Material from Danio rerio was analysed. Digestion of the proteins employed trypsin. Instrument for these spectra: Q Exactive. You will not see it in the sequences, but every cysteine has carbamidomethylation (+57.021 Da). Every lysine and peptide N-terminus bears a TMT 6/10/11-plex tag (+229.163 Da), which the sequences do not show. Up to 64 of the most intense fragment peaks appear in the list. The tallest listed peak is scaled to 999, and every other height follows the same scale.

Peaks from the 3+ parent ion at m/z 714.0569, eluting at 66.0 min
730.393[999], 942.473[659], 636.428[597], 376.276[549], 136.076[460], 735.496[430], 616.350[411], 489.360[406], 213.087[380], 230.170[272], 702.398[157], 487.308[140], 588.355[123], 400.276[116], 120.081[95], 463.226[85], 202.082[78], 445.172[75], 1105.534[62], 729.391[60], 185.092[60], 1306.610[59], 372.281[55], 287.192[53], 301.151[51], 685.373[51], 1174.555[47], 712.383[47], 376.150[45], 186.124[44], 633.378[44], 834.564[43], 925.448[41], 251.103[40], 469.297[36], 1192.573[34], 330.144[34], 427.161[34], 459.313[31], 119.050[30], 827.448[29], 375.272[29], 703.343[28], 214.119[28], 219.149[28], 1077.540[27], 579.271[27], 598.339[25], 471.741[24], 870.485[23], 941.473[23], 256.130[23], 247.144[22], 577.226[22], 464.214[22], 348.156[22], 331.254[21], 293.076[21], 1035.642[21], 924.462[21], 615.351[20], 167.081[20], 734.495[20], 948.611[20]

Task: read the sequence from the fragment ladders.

The precursor sits at m/z 714.0569 with charge 3+, so the neutral mass is 2139.149 Da.

y ladder from the C-terminus, baseline water + proton = 19.018:
y1 376.276: +357.258 = K(+229.16)
y2 489.360: +113.084 = L/I
y3 636.428: +147.068 = F
y4 735.496: +99.068 = V
y5 834.564: +99.068 = V
y6 948.611: +114.047 = N
y7 1035.642: +87.031 = S
Interval from the last y ion to the full peptide (MH+): 1104.51 = an unresolved gap

The b ions, taken from the N-terminus, build up from a proton (1.007):
b1 287.192: +286.185 = G with the terminal +229.16
b2 400.276: +113.084 = L/I
b3 487.308: +87.032 = S
b4 616.350: +129.042 = E
b5 730.393: +114.043 = N
b6 827.448: +97.055 = P
b7 942.473: +115.025 = D
b8 1105.534: +163.061 = Y
b9 1192.573: +87.039 = S
b10 1306.610: +114.037 = N

We match the spectrum to GLSENPDYSNVVFLK, calculated mass 2139.162 Da. Telling L from I takes more than these masses.

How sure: 99%
Labelled peaks: 730.393: b5, 942.473: b7, 636.428: y3, 376.276: y1, 136.076: imm(Y), 735.496: y4, 616.350: b4, 489.360: y2, 213.087: internal PD, 230.170: tag ion, 702.398: a5, 487.308: b3, 588.355: a4, 400.276: b2, 120.081: imm(F), 202.082: internal SN, 1105.534: b8, 185.092: internal PD-CO, 1306.610: b10, 372.281: a2, 287.192: b1, 301.151: internal SNV, 1174.555: b9-H2O, 712.383: b5-H2O, 376.150: internal PDY, 186.124: internal NV-CO, 834.564: y5, 925.448: b7-NH3, 251.103: internal YS, 469.297: b3-H2O, 1192.573: b9, 459.313: a3, 827.448: b6, 214.119: internal NV, 219.149: internal VF-CO, 1077.540: a8, 598.339: b4-H2O, 247.144: internal VF, 577.226: internal PDYSN, 464.214: internal YSNV, 1035.642: y7, 924.462: b7-H2O, 948.611: y6